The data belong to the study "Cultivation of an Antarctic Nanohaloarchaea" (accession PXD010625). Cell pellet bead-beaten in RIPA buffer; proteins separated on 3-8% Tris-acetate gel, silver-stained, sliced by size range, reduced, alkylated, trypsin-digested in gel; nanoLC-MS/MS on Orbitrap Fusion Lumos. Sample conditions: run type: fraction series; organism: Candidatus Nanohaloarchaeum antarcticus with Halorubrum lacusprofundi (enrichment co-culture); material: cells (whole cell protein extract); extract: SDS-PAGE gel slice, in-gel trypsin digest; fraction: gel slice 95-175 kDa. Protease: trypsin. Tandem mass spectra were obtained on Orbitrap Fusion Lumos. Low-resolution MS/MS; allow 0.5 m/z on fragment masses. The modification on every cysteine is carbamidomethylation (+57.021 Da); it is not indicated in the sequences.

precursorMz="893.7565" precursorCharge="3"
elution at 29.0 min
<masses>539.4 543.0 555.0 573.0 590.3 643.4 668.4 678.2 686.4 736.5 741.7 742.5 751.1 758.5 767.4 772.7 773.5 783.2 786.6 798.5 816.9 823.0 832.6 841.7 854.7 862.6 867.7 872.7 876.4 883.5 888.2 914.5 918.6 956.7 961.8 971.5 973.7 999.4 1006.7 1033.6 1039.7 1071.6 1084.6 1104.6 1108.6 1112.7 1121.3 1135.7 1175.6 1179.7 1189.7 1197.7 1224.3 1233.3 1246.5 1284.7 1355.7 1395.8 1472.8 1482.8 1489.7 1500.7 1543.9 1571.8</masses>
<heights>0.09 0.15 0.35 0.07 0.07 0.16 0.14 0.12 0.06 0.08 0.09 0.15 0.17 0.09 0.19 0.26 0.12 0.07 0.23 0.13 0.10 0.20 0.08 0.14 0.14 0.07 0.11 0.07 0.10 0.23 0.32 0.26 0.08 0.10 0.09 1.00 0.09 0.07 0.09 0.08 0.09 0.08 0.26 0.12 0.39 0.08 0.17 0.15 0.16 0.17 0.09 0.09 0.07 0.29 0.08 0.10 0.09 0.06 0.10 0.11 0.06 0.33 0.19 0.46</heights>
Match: TLSHYRPNDLSSEAHGFVENSYR (99%)
PTMs: none; Formula: C116H171N35O39; Calculated mass: 2678.2473 Da; Error: +0.1 ppm; Matched intensity: 60%; Cleavages seen: 16 of 22; Measured neutral mass: 2678.248 Da
Peak identities:
- 539.4: y4
- 543.0: b9^2
- 555.0: y9^2
- 590.3: y10^2
- 668.4: y5
- 686.4: b12^2
- 751.1: b13^2
- 758.5: b6
- 767.4: y6
- 786.6: b14^2
- 798.5: y14^2
- 883.5: b16^2
- 914.5: y7
- 961.8: y17^2
- 971.5: y8
- 1006.7: b18^2
- 1039.7: y18^2
- 1084.6: b9
- 1108.6: y9
- 1121.3: y19^2
- 1179.7: y10 or b10-H2O
- 1189.7: y20^2
- 1197.7: b10
- 1224.3: y21-H2O^2
- 1233.3: y21^2
- 1284.7: b11
- 1395.8: y12
- 1482.8: y13 or b13-H2O
- 1500.7: b13
- 1571.8: b14